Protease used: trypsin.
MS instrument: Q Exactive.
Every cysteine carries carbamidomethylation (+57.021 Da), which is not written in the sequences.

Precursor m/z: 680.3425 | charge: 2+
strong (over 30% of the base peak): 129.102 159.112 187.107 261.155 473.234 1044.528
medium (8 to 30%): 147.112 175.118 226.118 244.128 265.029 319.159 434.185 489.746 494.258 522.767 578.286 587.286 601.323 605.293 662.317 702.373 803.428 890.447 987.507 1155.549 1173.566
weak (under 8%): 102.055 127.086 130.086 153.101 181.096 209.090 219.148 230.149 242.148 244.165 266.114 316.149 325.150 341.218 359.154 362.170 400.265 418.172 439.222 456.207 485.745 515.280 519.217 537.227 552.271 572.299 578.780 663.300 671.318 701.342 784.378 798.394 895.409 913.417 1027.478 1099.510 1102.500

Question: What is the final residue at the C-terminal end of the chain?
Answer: K (lysine).

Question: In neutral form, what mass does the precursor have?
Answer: Computed: 1358.670 Da. Method: (m/z − 1.00728) × 2.

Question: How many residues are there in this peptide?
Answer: 13 amino acid residues.

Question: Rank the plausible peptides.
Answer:
1. SVEGPSTTKPDNK | 0.99

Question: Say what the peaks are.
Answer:
ion	m/z
imm. E	102.06
y1-H2O	129.10
y1-NH3	130.09
y1	147.11
a2	159.11
b2	187.11
internal-TK	230.15
y2-NH3	244.13
y2	261.16
b3	316.15
y3-NH3	359.15
y4-NH3	456.21
y4	473.23
y9-NH3^2	485.75
y9^2	494.26
internal-PSTTK	515.28
y10^2	522.77
y11-H2O^2	578.29
y11-NH3^2	578.78
y11^2	587.29
y5	601.32
y6	702.37
y7	803.43
y8	890.45
y9	987.51
y10	1044.53
b11	1099.51
y11-H2O	1155.55
y11	1173.57

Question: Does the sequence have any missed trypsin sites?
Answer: None present.

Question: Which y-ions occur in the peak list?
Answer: y1, y2, y4, y5, y6, y7, y8, y9, y10 and y11.